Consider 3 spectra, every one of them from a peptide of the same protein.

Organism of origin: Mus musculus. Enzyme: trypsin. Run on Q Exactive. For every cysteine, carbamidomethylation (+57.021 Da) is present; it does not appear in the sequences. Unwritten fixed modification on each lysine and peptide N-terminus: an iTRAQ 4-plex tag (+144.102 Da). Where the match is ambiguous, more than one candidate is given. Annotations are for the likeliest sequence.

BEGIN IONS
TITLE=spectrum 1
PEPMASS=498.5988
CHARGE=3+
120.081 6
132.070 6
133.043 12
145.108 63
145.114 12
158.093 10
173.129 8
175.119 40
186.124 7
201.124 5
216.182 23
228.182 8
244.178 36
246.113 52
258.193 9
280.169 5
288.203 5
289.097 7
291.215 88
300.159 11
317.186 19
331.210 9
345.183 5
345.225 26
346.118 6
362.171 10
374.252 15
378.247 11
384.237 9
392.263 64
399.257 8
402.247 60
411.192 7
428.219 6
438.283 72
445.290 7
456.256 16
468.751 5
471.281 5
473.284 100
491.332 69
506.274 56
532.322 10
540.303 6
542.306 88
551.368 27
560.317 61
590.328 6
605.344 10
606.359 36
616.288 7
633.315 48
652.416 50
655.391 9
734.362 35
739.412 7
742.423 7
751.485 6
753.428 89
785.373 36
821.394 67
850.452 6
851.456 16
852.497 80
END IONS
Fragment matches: 175.119 is y(1) +R, 288.203 is y(2) +L, 345.225 is y(3) +G, 633.315 is y(5) +CQ, 734.362 is y(6) +T, 821.394 is y(7) +S, 244.178 is b(1) +V, 331.210 is b(2) +S, 402.247 is b(3) +A, 473.284 is b(4) +A, 560.317 is b(5) +S, 158.093 is y(1)-NH3, 456.256 is y(4)-NH3, 616.288 is y(5)-NH3, 384.237 is b(3)-H2O, 542.306 is b(5)-H2O, 655.391 is b(6)-H2O, 742.423 is b(7)-H2O, 216.182 is a(1), 374.252 is a(3), 445.290 is a(4), 532.322 is a(5), 346.118 is internal CQG, 133.043 is imm C(cam), 145.108 is tag ion
Call: VSAASISTCQGLR (0.99)

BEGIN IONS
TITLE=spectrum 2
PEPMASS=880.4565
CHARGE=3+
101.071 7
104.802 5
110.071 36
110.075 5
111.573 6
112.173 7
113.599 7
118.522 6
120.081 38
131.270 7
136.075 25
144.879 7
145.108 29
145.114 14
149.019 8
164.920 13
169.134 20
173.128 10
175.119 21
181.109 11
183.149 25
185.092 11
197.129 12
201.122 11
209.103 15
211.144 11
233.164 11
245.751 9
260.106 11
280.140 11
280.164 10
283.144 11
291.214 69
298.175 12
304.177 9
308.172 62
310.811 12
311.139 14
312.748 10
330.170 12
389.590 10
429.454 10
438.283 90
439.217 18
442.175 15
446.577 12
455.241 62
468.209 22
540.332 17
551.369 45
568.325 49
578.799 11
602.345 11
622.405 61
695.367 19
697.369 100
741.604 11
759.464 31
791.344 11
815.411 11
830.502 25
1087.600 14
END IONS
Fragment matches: 291.214 is y(1) +K, 438.283 is y(2) +F, 551.369 is y(3) +L, 622.405 is y(4) +A, 759.464 is y(5) +H, 830.502 is y(6) +A, 1087.600 is y(8) +EQ, 308.172 is b(1) +Y, 455.241 is b(2) +F, 568.325 is b(3) +I, 697.369 is b(4) +E, 540.332 is a(3), 173.128 is internal LS-CO, 181.109 is internal AH-CO, 183.149 is internal PL-CO, 201.122 is internal LS, 209.103 is internal AH, 211.144 is internal PL, 280.140 is internal AHA, 280.164 is internal PLS-H2O, 298.175 is internal PLS, 101.071 is imm Q, 110.071 is imm H, 120.081 is imm F, 136.075 is imm Y, 145.108 is tag ion
Call: YFIEPLSSENLDEQAHALFK (0.99)

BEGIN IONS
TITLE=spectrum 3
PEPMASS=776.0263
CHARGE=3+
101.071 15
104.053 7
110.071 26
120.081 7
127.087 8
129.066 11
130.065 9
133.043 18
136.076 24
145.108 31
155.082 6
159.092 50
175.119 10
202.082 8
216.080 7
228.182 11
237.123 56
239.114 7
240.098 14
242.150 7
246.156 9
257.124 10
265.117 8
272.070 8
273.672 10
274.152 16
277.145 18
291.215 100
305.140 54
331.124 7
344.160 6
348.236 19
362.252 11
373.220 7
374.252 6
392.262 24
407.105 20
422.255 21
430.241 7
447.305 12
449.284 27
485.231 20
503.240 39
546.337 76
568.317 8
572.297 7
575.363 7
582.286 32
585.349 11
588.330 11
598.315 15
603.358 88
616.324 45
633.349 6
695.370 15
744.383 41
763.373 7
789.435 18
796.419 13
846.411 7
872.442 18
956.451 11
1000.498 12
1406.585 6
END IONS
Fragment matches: 291.215 is y(1) +K, 392.262 is y(2) +T, 449.284 is y(3) +G, 546.337 is y(4) +P, 273.672 is y(4)++, 603.358 is y(5) +G, 789.435 is y(6) +W, 305.140 is b(1) +C, 503.240 is b(3) +PT, 616.324 is b(4) +L, 744.383 is b(5) +Q, 872.442 is b(6) +Q, 1000.498 is b(7) +Q, 374.252 is y(2)-H2O, 585.349 is y(5)-H2O, 485.231 is b(3)-H2O, 598.315 is b(4)-H2O, 277.145 is a(1), 588.330 is a(4), 127.087 is internal GP-CO, 155.082 is internal GP, 242.150 is internal LQ, 257.124 is internal QQ, 407.105 is internal CMD, 101.071 is imm Q, 104.053 is imm M, 133.043 is imm C(cam), 159.092 is imm W, 145.108 is tag ion
Call: CPTLQQQCMDMWGPGTK (0.99)

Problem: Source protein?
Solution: Disintegrin and metalloproteinase domain-containing protein 28 (Adam28, Q9JLN6).

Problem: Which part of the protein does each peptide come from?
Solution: VSAASISTCQGLR (118-130), YFIEPLSSENLDEQAHALFK (140-159), CPTLQQQCMDMWGPGTK (512-528).

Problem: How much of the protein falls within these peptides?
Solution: They account for 50 of the protein's 793 residues (6%).